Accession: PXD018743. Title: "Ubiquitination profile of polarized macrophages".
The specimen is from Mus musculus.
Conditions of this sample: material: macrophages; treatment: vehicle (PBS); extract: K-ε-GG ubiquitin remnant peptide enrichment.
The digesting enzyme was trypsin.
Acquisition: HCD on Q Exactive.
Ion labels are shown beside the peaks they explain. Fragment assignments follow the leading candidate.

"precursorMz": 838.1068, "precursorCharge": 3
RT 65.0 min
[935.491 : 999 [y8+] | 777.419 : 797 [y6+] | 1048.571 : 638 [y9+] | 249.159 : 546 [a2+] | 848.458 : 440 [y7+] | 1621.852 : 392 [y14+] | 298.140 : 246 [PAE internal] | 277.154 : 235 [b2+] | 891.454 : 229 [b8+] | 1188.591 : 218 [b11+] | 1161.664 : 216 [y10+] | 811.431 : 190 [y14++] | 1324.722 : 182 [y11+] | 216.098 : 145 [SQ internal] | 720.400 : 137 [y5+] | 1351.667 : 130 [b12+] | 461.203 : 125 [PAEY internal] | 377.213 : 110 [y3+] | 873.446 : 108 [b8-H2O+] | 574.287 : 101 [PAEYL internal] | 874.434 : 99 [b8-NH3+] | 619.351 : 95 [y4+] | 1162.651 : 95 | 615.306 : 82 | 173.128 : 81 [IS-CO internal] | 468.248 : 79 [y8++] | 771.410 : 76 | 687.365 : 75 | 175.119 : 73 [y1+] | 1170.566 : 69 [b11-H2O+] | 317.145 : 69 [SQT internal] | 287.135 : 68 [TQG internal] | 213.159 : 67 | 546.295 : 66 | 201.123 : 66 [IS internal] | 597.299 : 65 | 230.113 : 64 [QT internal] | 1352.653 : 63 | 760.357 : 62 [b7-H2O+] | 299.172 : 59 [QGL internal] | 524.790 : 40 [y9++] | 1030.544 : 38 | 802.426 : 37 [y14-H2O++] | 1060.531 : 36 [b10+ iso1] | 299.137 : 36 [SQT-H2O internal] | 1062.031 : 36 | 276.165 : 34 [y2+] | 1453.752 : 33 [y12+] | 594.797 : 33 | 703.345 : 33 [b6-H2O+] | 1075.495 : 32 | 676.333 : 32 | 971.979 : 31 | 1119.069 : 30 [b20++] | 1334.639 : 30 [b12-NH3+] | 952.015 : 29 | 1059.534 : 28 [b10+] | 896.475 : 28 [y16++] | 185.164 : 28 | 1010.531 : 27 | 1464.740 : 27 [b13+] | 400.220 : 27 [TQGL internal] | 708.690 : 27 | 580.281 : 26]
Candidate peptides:
  YISQTQGLPAEYLLSAGTK[GG]TTR (prob. 99%)
PTMs: a diglycine remnant of ubiquitin on K19
Elemental formula: C110H178N30O37
Calculated mass: 2511.2969 Da
Precursor error: +0.7 ppm
Bond coverage: 15 of 21
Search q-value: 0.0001
Neutral mass: 2511.299 Da